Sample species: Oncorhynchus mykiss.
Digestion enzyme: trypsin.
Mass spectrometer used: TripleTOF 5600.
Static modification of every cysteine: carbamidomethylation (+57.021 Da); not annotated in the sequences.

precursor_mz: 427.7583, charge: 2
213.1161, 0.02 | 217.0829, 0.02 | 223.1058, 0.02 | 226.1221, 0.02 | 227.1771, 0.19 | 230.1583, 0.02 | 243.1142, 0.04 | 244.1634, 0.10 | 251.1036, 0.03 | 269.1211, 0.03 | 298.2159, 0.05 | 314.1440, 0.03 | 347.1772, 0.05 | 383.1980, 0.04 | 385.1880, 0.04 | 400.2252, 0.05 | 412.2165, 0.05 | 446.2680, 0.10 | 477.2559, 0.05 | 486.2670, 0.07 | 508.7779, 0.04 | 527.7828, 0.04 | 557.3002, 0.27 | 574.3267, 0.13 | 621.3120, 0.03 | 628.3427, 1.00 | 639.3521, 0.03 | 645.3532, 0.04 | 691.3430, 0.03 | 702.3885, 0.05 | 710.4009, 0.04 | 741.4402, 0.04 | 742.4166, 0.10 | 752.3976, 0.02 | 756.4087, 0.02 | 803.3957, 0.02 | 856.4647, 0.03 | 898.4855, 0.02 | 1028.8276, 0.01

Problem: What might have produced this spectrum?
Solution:
* LIAAGNAPK	0.99

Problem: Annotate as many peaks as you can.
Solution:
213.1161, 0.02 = unassigned | 217.0829, 0.02 = unassigned | 223.1058, 0.02 = unassigned | 226.1221, 0.02 = unassigned | 227.1771, 0.19 = b2 | 230.1583, 0.02 = unassigned | 243.1142, 0.04 = unassigned | 244.1634, 0.10 = y2 | 251.1036, 0.03 = unassigned | 269.1211, 0.03 = unassigned | 298.2159, 0.05 = b3 | 314.1440, 0.03 = AAGN internal | 347.1772, 0.05 = unassigned | 383.1980, 0.04 = unassigned | 385.1880, 0.04 = unassigned | 400.2252, 0.05 = unassigned | 412.2165, 0.05 = y4-17 | 446.2680, 0.10 = unassigned | 477.2559, 0.05 = unassigned | 486.2670, 0.07 = y5 | 508.7779, 0.04 = unassigned | 527.7828, 0.04 = unassigned | 557.3002, 0.27 = y6 | 574.3267, 0.13 = unassigned | 621.3120, 0.03 = unassigned | 628.3427, 1.00 = y7 | 639.3521, 0.03 = unassigned | 645.3532, 0.04 = unassigned | 691.3430, 0.03 = unassigned | 702.3885, 0.05 = unassigned | 710.4009, 0.04 = unassigned | 741.4402, 0.04 = y8 | 742.4166, 0.10 = unassigned | 752.3976, 0.02 = unassigned | 756.4087, 0.02 = unassigned | 803.3957, 0.02 = unassigned | 856.4647, 0.03 = unassigned | 898.4855, 0.02 = unassigned | 1028.8276, 0.01 = unassigned

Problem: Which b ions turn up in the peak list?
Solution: b2 and b3.

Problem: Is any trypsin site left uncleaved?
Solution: Count: 0.